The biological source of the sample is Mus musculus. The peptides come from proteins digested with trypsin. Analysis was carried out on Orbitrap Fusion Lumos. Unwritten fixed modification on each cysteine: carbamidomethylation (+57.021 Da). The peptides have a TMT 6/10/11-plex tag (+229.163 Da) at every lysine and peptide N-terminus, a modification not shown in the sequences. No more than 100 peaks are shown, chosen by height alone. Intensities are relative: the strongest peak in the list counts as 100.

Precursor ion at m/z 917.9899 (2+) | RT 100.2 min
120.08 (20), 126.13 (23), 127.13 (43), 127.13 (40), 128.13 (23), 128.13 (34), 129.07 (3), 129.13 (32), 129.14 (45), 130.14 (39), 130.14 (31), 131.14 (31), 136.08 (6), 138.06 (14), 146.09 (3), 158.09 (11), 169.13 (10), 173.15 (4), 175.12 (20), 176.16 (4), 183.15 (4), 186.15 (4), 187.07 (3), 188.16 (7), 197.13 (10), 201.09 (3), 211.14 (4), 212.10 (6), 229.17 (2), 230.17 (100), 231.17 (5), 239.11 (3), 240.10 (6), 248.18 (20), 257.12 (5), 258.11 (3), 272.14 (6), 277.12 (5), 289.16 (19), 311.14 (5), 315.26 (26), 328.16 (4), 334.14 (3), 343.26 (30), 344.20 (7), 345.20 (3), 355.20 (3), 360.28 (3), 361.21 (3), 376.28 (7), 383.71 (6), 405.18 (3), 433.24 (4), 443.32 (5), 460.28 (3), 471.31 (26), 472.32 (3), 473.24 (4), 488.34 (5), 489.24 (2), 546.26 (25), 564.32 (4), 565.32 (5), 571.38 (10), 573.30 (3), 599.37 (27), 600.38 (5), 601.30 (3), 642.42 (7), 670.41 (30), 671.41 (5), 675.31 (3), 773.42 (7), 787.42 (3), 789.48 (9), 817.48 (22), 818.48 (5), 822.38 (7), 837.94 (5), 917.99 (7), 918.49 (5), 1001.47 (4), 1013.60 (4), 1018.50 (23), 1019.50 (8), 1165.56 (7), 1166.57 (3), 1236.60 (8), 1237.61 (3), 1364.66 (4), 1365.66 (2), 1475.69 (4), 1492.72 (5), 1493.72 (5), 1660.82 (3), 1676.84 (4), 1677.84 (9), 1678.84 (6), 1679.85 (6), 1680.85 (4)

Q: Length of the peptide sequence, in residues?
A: Residues: 15.

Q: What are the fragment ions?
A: y1 = 175.12, y3 = 289.16, y5 = 489.24, y6 = 546.26, y7 = 675.31, y8 = 822.38, y10 = 1018.50, y11 = 1165.56, y12 = 1236.60, y13 = 1364.66, y14 = 1492.72, b1 = 343.26, b2 = 471.31, b3 = 599.37, b4 = 670.41, b5 = 817.48, b7 = 1013.60, y1-NH3 = 158.09, y3-NH3 = 272.14, y10-NH3 = 1001.47, y14-NH3 = 1475.69, a1 = 315.26, a2 = 443.32, a3 = 571.38, a4 = 642.42, a5 = 789.48, precursor++ = 917.99, int(GA) = 129.07, int(PV-CO) = 169.13, int(EG) = 187.07, int(PV) = 197.13, int(AE) = 201.09, int(EGA-H2O) = 240.10, int(QQ) = 257.12, int(EGA) = 258.11, int(FE) = 277.12, int(QQA) = 328.16, int(FEG) = 334.14, int(FPV) = 344.20, int(FEGA) = 405.18, int(PVFE) = 473.24, int(PVFEGA) = 601.30, Imm-F = 120.08, cleaved tag = 230.17, reporter = 126.13, reporter = 127.13, reporter = 127.13, reporter = 128.13, reporter = 128.13, reporter = 129.13, reporter = 129.14, reporter = 130.14, reporter = 130.14, reporter = 131.14, cleaved tag isotope = 231.17, int(FPV) isotope = 345.20, b2 isotope = 472.32, b3 isotope = 600.38, b4 isotope = 671.41, b5 isotope = 818.48, precursor++ isotope = 918.49, y10 isotope = 1019.50, y11 isotope = 1166.57, y12 isotope = 1237.61, y13 isotope = 1365.66, y14 isotope = 1493.72

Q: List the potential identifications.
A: IQQAFPVFEGAEGGR
Confidence: very high
Other possibilities: none

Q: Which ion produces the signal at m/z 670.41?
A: Peak m/z 670.41 -> b4: the first 4 residues (IQQA), charge 1+.

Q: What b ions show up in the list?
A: b1, b2, b3, b4, b5 and b7.